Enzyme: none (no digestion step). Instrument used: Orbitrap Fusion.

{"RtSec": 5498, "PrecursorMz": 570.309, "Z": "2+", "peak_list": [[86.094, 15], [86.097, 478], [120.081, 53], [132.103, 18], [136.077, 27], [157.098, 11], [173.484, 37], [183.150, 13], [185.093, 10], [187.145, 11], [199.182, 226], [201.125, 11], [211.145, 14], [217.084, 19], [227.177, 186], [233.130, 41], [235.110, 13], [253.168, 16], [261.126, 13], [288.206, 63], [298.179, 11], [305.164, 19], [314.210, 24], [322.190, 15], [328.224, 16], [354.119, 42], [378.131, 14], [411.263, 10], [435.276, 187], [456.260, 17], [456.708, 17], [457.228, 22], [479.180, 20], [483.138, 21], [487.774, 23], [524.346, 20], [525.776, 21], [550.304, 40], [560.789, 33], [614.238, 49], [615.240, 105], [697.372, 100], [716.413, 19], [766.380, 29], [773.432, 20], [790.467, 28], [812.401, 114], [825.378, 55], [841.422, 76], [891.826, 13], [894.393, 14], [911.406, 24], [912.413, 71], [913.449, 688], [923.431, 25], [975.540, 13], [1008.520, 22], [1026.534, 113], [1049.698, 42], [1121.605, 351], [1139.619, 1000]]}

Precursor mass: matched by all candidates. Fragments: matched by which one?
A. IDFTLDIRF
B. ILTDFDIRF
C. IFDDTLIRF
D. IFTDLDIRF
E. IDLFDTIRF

Chosen: B (ILTDFDIRF). b and y ion matches: 6 for A, 11 for B, 4 for C, 5 for D and 5 for E.

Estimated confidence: 0.99
Assigned peaks: 86.097 -> immonium L/I | 120.081 -> immonium F | 199.182 -> a2 | 217.084 -> internal TD | 227.177 -> b2 | 305.164 -> y2-17 | 322.190 -> y2 | 328.224 -> b3 | 378.131 -> internal DFD | 435.276 -> y3 | 457.228 -> y7^2 | 479.180 -> internal TDFD | 487.774 -> b8^2 | 550.304 -> y4 | 697.372 -> y5 | 812.401 -> y6 | 913.449 -> y7 | 1008.520 -> y8-18 | 1026.534 -> y8 | 1139.619 -> prec